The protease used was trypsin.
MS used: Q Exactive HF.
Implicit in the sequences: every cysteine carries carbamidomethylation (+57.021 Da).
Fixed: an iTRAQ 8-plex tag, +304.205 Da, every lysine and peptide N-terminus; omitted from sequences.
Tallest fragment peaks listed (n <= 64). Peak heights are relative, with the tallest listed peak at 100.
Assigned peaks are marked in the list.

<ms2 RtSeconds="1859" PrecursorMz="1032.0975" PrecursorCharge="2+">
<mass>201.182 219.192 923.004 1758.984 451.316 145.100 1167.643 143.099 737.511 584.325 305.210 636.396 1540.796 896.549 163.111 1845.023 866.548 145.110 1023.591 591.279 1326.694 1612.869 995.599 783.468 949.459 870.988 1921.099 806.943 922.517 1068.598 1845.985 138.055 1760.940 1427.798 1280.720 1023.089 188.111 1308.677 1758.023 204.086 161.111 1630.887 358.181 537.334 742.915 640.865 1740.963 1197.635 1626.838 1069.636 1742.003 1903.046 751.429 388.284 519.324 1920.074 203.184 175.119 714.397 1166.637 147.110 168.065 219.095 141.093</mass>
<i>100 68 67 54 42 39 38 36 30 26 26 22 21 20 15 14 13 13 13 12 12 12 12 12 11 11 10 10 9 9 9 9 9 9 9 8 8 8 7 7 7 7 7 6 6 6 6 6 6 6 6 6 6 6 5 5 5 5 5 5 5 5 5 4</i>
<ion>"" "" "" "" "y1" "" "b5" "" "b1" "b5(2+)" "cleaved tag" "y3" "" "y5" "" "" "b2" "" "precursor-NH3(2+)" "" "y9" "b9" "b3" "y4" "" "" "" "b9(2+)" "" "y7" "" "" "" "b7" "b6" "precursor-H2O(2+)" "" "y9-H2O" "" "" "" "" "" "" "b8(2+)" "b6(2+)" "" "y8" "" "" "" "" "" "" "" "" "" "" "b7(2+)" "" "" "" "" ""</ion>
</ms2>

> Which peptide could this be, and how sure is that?
KEEGDIFGQK
Confidence: 0.99

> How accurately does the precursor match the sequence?
Error in ppm: -1.1 (calculated m/z 1032.0986).

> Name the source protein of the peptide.
Large ribosomal subunit protein eL6 (C7M84_020586, A0A423SBM6), residues 410 to 419; number of other genes with the same peptide: 1.